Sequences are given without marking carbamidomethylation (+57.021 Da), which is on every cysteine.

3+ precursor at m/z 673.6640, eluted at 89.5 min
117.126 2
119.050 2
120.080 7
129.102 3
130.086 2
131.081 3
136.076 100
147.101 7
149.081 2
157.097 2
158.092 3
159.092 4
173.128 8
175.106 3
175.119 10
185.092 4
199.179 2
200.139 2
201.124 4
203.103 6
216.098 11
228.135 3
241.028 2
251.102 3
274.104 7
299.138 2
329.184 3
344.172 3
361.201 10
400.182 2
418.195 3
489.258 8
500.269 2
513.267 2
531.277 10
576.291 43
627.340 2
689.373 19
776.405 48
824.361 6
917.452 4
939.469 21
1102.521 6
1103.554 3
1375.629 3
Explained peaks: 175.119 (y1 +R), 361.201 (y2 +W), 489.258 (y3 +Q), 576.291 (y4 +S), 689.373 (y5 +L), 776.405 (y6 +S), 939.469 (y7 +Y), 1102.521 (y8 +Y), 1375.629 (y11 +SAD), 203.103 (b2 +TT), 418.195 (b4 +TN), 531.277 (b5 +I), 917.452 (b9), 158.092 (y1-NH3), 344.172 (y2-NH3), 185.092 (b2-H2O), 400.182 (b4-H2O), 513.267 (b5-H2O), 627.340 (b6-NH3), 175.106 (a2), 173.128 (int(LS-CO)), 200.139 (int(NI-CO)), 201.124 (int(LS)), 216.098 (int(TN)), 228.135 (int(NI)), 251.102 (int(YS)), 274.104 (int(SAD)), 329.184 (int(TNI)), 136.076 (Imm-Y), 159.092 (Imm-W)
Candidate sequences:
- TTTNILSADYYSLSQWR (confidence 0.99)
Modifications: none
Formula: C90H135N23O30
Calculated monoisotopic mass: 2017.9745 Da
Precursor mass error: -2.2 ppm
Backbone bonds with an ion: 12 of 16
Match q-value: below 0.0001
Protein match: Uncharacterized protein (A0A3Q7ENG6)
Neutral mass: 2017.970 Da
Stretches of unproven order: T3-N4, S7-D9

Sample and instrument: Sample: Solanum lycopersicum. Sample details: strain: Micro-Tom; material: stamens from 10 mm floral buds. For digestion, trypsin was used. The measurements were made on Q Exactive.